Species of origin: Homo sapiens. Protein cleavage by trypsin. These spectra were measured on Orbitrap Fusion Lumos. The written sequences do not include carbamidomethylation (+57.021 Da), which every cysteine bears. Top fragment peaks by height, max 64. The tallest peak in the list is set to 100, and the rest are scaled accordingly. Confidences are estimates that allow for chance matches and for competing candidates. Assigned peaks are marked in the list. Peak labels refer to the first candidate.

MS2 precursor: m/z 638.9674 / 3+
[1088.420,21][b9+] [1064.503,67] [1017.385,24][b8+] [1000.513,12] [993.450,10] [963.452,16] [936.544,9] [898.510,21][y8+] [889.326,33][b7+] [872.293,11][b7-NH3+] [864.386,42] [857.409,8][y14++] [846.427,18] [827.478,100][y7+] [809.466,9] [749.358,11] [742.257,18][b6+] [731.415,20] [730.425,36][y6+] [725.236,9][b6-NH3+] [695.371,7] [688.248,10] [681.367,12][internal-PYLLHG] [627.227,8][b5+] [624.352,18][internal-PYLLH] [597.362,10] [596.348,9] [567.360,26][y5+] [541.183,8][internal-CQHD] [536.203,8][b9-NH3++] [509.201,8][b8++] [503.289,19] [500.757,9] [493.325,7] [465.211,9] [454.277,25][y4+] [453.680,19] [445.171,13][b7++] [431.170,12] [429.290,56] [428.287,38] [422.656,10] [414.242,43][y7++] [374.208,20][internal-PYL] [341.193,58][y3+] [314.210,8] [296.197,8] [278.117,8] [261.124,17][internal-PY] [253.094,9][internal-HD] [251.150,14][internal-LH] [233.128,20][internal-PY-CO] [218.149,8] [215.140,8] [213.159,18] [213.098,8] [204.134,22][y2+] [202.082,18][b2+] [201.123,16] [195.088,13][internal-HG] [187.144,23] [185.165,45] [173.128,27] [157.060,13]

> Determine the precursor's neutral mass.
Taking the proton mass 1.00728 off the m/z and then multiplying by 3 gives 1913.880 Da.

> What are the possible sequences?
SNCQHDFQAPYLLHGK
Confidence: confident

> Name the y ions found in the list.
y2, y3, y4, y5, y6, y7, y8 and y14.

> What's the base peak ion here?
m/z 827.478 = y7+; the last 7 residues (PYLLHGK), charge 1+.

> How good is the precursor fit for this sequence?
Since the calculated m/z is 638.9687, the error works out to -2.0 ppm.

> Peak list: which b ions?
b2, b5, b6, b7, b8 and b9.